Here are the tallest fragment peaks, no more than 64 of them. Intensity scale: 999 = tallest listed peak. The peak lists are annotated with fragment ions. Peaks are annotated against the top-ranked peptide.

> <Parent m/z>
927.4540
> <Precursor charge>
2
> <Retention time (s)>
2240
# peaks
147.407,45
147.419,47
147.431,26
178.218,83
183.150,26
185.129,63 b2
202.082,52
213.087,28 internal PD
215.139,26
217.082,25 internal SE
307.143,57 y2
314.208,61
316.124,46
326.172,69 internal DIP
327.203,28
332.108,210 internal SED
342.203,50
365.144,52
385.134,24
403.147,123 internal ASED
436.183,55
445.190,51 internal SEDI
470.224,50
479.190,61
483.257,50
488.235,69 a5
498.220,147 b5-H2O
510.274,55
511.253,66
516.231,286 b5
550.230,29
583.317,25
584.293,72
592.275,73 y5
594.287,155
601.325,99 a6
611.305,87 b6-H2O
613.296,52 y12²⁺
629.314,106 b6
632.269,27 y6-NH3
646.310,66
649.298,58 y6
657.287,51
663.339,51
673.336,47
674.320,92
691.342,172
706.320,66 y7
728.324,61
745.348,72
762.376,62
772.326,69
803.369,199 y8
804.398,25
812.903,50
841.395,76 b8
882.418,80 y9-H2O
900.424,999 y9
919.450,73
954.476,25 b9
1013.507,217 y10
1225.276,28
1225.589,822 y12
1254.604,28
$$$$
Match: LASEDIPDLPPGGGLDC[+57.0215]K (prob. 99%)
Modifications: carbamidomethylation on C17 | Mass error: +3.1 ppm | Matched intensity: 66% | Backbone bonds with an ion: 10 of 17 | Precursor neutral mass: 1852.893 Da | Order not fixed by the main ion series: L1-A2, S3-D5, P7-D8, G14-D16, C17-K18

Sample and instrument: Recorded for this sample: run type: standard; material: synthetic tryptic peptide pool. MS instrument: Orbitrap Fusion ETD | fragmentation: HCD. Source: synthetic peptides.